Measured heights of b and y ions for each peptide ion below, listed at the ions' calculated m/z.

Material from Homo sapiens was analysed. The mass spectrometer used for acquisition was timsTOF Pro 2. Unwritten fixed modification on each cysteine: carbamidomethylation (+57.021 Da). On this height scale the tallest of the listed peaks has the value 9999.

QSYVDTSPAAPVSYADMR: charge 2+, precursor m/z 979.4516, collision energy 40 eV
379.161;2946 "b3" / 421.186;3579 "y3" / 694.304;6210 "b6" / 742.319;3474 "y6" / 781.336;5366 "b7" / 878.389;9999 "b8" / 938.440;6420 "y8" / 949.426;5683 "b9" / 1020.463;4316 "b10" / 1080.514;2737 "y10"
1177.567;4736 "y11" / 1264.599;3156 "y12" / 1365.647;3894 "y13"

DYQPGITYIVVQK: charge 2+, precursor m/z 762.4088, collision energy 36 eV
275.171;6069 "y2" / 279.098;7944 "b2" / 374.240;4196 "y3" / 407.156;6069 "b3" / 473.308;2053 "y4" / 561.230;8212 "b5" / 586.392;3125 "y5" / 674.314;4731 "b6" / 749.456;5180 "y6" / 775.362;3928 "b7"
850.503;7231 "y7" / 938.425;8036 "b8" / 963.587;893 "y8" / 1020.609;5444 "y9" / 1051.510;2946 "b9" / 1117.662;9999 "y10" / 1245.720;3840 "y11" / 1249.646;3034 "b11"

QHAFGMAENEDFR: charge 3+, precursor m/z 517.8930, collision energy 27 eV
266.125;1498 "b2" / 322.187;5405 "y2" / 337.162;1921 "b3" / 340.654;3193 "y5++" / 372.168;2768 "b7++" / 405.175;2995 "y6++" / 436.690;2019 "b8++" / 437.214;3225 "y3" / 484.230;1302 "b4" / 506.214;2411 "y8++"
541.252;2898 "b5" / 558.232;2442 "b10++" / 566.257;4853 "y4" / 672.292;9184 "b6" / 680.300;6874 "y5" / 743.329;3584 "b7" / 809.342;9999 "y6" / 872.372;2116 "b8" / 880.380;2313 "y7" / 986.415;1824 "b9"

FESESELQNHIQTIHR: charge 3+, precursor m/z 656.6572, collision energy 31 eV
277.118;4553 "b2" / 312.178;7387 "y2" / 493.193;746 "b4" / 509.781;5151 "y8++" / 526.310;5371 "y4" / 573.810;4477 "y9++" / 580.225;3581 "b5" / 630.352;7089 "y10++" / 654.368;2612 "y5" / 657.802;1940 "b11++"
738.389;4253 "y12++" / 767.452;3283 "y6" / 802.911;4328 "y13++" / 846.427;9999 "y14++" / 904.511;3730 "y7" / 910.948;4851 "y15++" / 1018.554;3134 "y8"

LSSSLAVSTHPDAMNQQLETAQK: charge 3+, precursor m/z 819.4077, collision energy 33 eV
201.123;5927 "b2" / 346.208;5185 "y3" / 375.187;3703 "b4" / 447.256;5742 "y4" / 488.271;5649 "b5" / 530.275;5278 "y9++" / 559.309;3982 "b6" / 576.299;4721 "y5" / 598.301;5371 "b12++" / 658.377;7685 "b7"
689.383;2778 "y6" / 737.354;7685 "y13++" / 745.409;1944 "b8" / 805.883;7221 "y14++" / 817.441;6572 "y7" / 820.391;7035 "b16++" / 884.420;6386 "b17++" / 899.923;9535 "y16++" / 940.962;6479 "b18++" / 945.500;6479 "y8"
949.457;5185 "y17++" / 983.516;4074 "b10" / 984.976;9999 "y18++" / 1005.483;5834 "b19++" / 1041.518;4353 "y19++" / 1085.034;2778 "y20++" / 1091.526;8612 "b21++" / 1128.550;5000 "y21++" / 1155.555;4353 "b22++" / 1172.066;6205 "y22++"
1190.583;3425 "y10" / 1397.673;4074 "b14"

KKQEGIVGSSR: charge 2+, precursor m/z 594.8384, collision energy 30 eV
385.256;9999 "b3" / 406.204;9657 "y4" / 505.273;7499 "y5" / 514.298;5908 "b4" / 675.378;7729 "y7" / 684.404;8407 "b6" / 783.472;4545 "b7" / 804.421;6479 "y8" / 932.480;8637 "y9" / 1060.575;7045 "y10"

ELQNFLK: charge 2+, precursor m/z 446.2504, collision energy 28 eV
260.197;1929 "y2" / 407.265;3471 "y3" / 485.235;297 "b4" / 521.308;9999 "y4" / 632.304;1395 "b5" / 649.367;6528 "y5" / 762.451;2641 "y6"

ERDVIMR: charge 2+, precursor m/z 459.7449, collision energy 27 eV
286.151;3318 "b2" / 306.159;5620 "y2" / 401.178;4336 "b3" / 419.243;2654 "y3" / 500.246;2964 "b4" / 518.312;5263 "y4" / 613.330;9999 "b5" / 633.339;5663 "y5" / 744.371;2522 "b6"

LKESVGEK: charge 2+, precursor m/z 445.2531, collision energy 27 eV
242.186;1152 "b2" / 276.155;981 "y2" / 333.177;1199 "y3" / 371.229;1324 "b3" / 432.245;997 "y4" / 458.261;638 "b4" / 519.277;2912 "y5" / 557.329;374 "b5" / 614.351;187 "b6" / 648.320;9999 "y6"
743.393;592 "b7" / 776.415;3879 "y7"

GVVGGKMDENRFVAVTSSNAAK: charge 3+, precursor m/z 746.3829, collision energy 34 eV
494.232;4482 "b10++" / 498.303;996 "b6" / 577.294;2033 "y6" / 645.817;2158 "b12++" / 678.342;1618 "y7" / 695.351;2739 "b13++" / 730.869;4274 "b14++" / 744.371;1950 "b8" / 747.389;9999 "y14++" / 848.447;2697 "y9"
870.423;2241 "y16++" / 917.959;1452 "b18++" / 934.470;2946 "y17++" / 991.492;2863 "y19++" / 1010.499;2573 "b20++" / 1041.026;1992 "y20++" / 1094.584;2656 "y11"